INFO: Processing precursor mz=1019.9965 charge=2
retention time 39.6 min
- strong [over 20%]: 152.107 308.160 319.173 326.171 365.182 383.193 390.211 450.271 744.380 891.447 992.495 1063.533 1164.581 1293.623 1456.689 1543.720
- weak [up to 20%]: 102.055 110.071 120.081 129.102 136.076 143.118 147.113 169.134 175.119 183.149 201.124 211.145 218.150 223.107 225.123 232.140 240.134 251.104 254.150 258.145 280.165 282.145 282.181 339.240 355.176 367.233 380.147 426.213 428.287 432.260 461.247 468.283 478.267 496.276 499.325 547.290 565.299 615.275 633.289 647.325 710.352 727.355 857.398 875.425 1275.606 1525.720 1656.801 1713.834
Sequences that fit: {"EK(+68.03)GISYETATFPWAASGR": 0.99}
Precursor error: -0.6 ppm | Matched intensity: 77% | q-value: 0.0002 | Source protein: Dihydrolipoyl dehydrogenase (lpdA, P0A9P2) | Location: 369-386 | Species: Escherichia coli | Measured neutral mass: 2037.978 Da | Residues the ladder does not order: E1-K2
Interpreted peaks: a1 102.055, immonium F 120.081, immonium Y 136.076, y1 175.119, internal-IS 201.124, internal-SY-CO 223.107, y2 232.140, internal-GIS-H2O 240.134, internal-SY 251.104, internal-K(+68.03)G 254.150, internal-GIS 258.145, b2-H2O 308.160, y3 319.173, b2 326.171, internal-PWA 355.176, b3-H2O 365.182, internal-K(+68.03)GI 367.233, internal-SYE 380.147, b3 383.193, y4 390.211, internal-PWAA 426.213, y5 461.247, a4 468.283, b4-H2O 478.267, b4 496.276, b5-H2O 565.299, y6 647.325, y7-NH3 727.355, y7 744.380, b7-H2O 857.398, y8 891.447, y9 992.495, y10 1063.533, y11 1164.581, y12-H2O 1275.606, y12 1293.623, y13 1456.689, y14-H2O 1525.720, y14 1543.720, y15 1656.801, y16 1713.834

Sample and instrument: The sample was prepared from Escherichia coli. The sample: material: whole-cell protein; genotype: wild type; extract: crotonyl-lysine peptide enrichment. For digestion, trypsin was used. Fragmentation by HCD; spectra measured on Q Exactive.